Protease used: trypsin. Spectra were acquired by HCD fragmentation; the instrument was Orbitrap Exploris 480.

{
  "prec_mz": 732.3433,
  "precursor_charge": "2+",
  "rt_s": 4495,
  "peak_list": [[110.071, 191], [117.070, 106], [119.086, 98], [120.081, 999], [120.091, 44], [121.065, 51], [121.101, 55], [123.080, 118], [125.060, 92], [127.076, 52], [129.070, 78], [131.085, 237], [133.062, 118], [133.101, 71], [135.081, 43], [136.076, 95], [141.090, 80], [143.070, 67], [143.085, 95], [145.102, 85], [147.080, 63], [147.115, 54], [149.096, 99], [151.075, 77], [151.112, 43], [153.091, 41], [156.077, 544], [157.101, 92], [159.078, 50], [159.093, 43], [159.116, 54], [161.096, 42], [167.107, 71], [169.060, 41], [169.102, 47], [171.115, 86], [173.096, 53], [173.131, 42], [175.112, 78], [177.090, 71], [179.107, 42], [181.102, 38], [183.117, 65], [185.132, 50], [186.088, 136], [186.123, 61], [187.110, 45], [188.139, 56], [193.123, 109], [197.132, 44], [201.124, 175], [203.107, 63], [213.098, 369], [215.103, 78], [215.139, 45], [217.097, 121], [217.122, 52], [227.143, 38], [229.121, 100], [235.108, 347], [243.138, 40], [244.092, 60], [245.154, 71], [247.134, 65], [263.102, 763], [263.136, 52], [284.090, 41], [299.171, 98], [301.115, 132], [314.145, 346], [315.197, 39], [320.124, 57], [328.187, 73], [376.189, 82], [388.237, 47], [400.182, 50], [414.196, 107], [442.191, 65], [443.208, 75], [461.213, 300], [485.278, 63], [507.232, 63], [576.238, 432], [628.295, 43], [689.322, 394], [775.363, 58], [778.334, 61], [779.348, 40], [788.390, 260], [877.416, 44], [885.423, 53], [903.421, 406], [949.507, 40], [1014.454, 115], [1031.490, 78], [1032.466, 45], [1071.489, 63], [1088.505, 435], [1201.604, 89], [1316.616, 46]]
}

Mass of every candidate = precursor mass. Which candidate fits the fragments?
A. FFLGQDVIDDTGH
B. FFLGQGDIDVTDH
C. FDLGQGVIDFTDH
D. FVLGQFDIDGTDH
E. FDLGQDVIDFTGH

Option E.

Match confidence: very strong
Matched peaks:
110.071	Imm-H
120.081	Imm-F
156.077	y1+
159.078	TG internal
186.088	GQ internal
213.098	y2+
215.103	DV internal
235.108	a2+
244.092	QD internal
263.102	b2+
299.171	LGQ internal
301.115	GQD internal
314.145	y3+
328.187	DVI internal
376.189	b3+
400.182	GQDV internal
414.196	DLGQ internal
443.208	y4-H2O+
461.213	y4+
507.232	y9-H2O++
576.238	y5+
689.322	y6+
775.363	b7+
788.390	y7+
885.423	y8-H2O+
903.421	y8+
1014.454	y9-NH3+
1031.490	y9+
1071.489	y10-NH3+
1088.505	y10+
1201.604	y11+
1316.616	y12+